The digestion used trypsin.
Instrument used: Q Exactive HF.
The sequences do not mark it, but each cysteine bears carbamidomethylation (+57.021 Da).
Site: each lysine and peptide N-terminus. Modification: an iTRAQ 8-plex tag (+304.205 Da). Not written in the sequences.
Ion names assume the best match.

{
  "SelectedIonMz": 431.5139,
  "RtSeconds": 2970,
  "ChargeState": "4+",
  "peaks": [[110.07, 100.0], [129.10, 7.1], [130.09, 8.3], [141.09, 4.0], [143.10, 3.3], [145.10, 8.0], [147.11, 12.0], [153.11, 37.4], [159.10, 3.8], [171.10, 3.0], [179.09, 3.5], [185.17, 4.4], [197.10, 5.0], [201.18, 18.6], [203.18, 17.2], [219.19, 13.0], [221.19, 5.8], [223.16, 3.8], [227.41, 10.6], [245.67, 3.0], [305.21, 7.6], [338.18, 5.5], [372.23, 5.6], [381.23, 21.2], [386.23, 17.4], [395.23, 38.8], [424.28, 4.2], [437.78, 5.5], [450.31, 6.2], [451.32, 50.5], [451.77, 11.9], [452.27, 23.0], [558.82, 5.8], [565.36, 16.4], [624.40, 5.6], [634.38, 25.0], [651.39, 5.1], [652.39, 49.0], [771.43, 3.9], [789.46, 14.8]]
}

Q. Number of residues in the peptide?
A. It has 10 residues.

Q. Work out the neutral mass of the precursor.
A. The m/z less the proton mass (1.00728), all multiplied by 4, is 1722.026 Da.

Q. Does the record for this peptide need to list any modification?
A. Nope.

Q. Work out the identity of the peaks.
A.
- 110.07: immonium H
- 338.18: internal-LSH
- 386.23: b4-H2O++
- 395.23: b4++
- 424.28: a1
- 451.32: y1
- 451.77: b5++
- 452.27: b1
- 558.82: b7++
- 565.36: b2
- 624.40: a3
- 634.38: b3-H2O
- 652.39: b3
- 771.43: b4-H2O
- 789.46: b4

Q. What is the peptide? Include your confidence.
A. FLSHLVDGVK (confidence 99%)